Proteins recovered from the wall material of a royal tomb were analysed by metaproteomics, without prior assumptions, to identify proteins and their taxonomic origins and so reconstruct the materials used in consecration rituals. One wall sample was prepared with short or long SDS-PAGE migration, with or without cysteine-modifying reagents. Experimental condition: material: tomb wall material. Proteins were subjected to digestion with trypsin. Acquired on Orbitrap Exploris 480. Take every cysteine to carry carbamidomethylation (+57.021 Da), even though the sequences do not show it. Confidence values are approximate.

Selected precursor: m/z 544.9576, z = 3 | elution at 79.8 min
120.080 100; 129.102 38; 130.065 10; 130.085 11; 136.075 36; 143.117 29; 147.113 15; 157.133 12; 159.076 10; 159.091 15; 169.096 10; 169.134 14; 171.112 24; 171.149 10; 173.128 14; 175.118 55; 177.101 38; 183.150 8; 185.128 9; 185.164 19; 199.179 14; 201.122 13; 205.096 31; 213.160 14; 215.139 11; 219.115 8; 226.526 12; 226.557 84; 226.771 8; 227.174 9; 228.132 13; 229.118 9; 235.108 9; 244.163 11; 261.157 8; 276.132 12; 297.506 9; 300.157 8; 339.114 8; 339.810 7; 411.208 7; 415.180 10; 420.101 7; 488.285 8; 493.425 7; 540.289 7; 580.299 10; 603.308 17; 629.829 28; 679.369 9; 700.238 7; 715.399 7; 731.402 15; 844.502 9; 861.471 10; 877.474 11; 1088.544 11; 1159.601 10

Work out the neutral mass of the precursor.
Neutral mass: 1631.851 Da; formula: (m/z − 1.00728) × 3.

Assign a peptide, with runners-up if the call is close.
GFAVVADEIKDLAER
Match confidence: 0.99

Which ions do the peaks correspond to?
120.080  Imm-F
175.118  y1
177.101  a2
205.096  b2
629.829  b12(2+)
603.308  y5
731.402  y6
276.132  b3
1088.544  y9
1159.601  y10
580.299  y10(2+)
415.180  int VADE
844.502  y7
679.369  y12(2+)
488.285  y4
300.157  int DLA